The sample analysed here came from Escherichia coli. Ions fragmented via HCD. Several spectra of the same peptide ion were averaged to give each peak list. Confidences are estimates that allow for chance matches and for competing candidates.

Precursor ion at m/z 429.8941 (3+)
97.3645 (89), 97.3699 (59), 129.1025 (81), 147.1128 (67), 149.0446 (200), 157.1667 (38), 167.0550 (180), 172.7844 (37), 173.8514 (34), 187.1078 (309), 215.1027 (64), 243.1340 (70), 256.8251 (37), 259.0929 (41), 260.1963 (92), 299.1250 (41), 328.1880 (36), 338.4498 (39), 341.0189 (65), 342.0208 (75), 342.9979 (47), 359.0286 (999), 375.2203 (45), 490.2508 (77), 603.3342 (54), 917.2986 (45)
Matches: {"DVLEEVIDDLK": "firm"}
Elemental formula: C56H94N12O22; Share of listed intensity explained: 28%
Fragment ions: 147.1128 [y1], 260.1963 [y2], 375.2203 [y3], 490.2508 [y4], 603.3342 [y5], 215.1027 [b2], 328.1880 [b3], 129.1025 [y1-H2O], 187.1078 [a2]